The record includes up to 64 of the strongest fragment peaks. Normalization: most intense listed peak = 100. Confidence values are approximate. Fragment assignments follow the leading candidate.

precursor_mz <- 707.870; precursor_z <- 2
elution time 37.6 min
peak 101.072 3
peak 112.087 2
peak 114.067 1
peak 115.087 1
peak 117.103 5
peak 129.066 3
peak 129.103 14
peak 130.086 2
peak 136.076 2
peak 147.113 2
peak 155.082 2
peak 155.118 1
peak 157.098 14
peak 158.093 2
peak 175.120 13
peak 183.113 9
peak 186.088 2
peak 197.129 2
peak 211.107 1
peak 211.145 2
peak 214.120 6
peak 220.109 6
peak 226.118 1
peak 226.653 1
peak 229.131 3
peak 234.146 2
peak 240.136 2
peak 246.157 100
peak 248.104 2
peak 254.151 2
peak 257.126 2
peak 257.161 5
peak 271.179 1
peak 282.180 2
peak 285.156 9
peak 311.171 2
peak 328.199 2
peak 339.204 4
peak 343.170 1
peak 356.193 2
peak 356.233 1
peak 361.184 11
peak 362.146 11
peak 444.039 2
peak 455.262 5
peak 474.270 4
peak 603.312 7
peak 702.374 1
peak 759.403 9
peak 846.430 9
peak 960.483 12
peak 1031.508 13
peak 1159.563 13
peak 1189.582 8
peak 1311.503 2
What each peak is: 175.120: y1 +R, 246.157: y2 +A, 361.184: y3 +N(deam), 474.270: y4 +L, 603.312: y5 +E, 702.374: y6 +V, 759.403: y7 +G, 846.430: y8 +S, 960.483: y9 +N, 1031.508: y10 +A, 1159.563: y12 +GA, 157.098: b2 +VG, 455.262: b6, 158.093: y1-NH3, 229.131: y2-NH3, 129.103: a2, 101.072: GA-CO internal, 129.066: GA internal, 186.088: AN internal, 214.120: GVG internal, 257.126: AAN internal, 285.156: GVGA internal, 112.087: R-NH3 immonium
Hits:
1. VGVGAANSGVELN(deam)AR [99%]
Matched intensity: 74%
Backbone bonds with an ion: 12 of 14
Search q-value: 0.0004

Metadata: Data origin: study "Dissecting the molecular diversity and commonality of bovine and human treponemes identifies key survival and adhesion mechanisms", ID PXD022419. Conditions of this sample: material: cell pellet. Peptides were generated by digestion with trypsin. Spectra from Q Exactive.